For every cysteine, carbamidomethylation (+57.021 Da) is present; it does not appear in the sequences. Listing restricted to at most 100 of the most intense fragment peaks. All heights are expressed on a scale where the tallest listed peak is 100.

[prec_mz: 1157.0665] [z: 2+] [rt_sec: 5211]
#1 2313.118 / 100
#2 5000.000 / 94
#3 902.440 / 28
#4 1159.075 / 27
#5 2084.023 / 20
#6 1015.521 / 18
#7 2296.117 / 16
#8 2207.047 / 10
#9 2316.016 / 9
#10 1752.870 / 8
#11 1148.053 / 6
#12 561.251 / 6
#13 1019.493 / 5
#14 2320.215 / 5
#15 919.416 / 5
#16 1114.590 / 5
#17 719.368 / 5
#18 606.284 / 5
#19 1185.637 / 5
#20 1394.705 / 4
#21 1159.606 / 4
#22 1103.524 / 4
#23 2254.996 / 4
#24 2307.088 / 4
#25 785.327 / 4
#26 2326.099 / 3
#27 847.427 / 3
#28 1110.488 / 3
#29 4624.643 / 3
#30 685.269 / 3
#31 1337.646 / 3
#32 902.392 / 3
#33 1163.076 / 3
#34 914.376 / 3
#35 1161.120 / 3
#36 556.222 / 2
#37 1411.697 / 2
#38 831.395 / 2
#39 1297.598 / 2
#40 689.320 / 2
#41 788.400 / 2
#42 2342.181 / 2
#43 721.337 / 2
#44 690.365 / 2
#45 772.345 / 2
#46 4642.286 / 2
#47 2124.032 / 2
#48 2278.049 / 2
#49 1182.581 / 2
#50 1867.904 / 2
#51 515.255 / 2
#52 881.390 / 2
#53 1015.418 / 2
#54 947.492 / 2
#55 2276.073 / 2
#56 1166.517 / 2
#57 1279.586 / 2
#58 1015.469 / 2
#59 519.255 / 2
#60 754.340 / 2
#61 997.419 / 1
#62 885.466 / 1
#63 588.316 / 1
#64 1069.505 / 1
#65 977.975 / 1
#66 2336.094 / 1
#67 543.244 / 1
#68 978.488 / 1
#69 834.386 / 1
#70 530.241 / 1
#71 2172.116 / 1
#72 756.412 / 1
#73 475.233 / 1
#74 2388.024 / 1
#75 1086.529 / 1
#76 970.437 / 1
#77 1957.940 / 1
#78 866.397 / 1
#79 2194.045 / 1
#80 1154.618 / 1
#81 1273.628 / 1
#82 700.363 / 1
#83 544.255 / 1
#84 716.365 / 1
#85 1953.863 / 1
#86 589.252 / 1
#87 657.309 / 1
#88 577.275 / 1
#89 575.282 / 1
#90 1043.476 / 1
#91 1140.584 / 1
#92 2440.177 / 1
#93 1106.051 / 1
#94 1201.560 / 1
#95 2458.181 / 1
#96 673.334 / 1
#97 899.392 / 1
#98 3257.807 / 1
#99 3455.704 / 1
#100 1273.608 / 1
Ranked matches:
#1 SQPEEDVETLAVIPDLCLER 0.90
PTMs: only the fixed ones; Chemical formula: C98H161N25O37S; Monoisotopic mass: 2312.1206 Da; Mass error: -0.9 ppm; Source protein: AMP-dependent synthetase/ligase domain-containing protein (EDS130_LOCUS32847, A0A815GU05); Order taken from the database: S1-V7, P14-D15, C17-R20
Assignments: y4 577.275 | y5-NH3 673.334 | y5 690.365 | b7 785.327 | y7 902.440 | b8 914.376 | b9-H2O 997.419 | b9 1015.418 | y8 1015.521 | b10-H2O 1110.488 | y9 1114.590 | precursor-H2O++ 1148.053 | y10 1185.637 | b13 1411.697 | precursor 2313.118

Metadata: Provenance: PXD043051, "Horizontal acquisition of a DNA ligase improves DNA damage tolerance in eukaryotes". The specimen is from Adineta vaga. Sample conditions: material: whole animal soluble protein extract. Protein digestion was performed with trypsin. These spectra were measured on timsTOF Pro.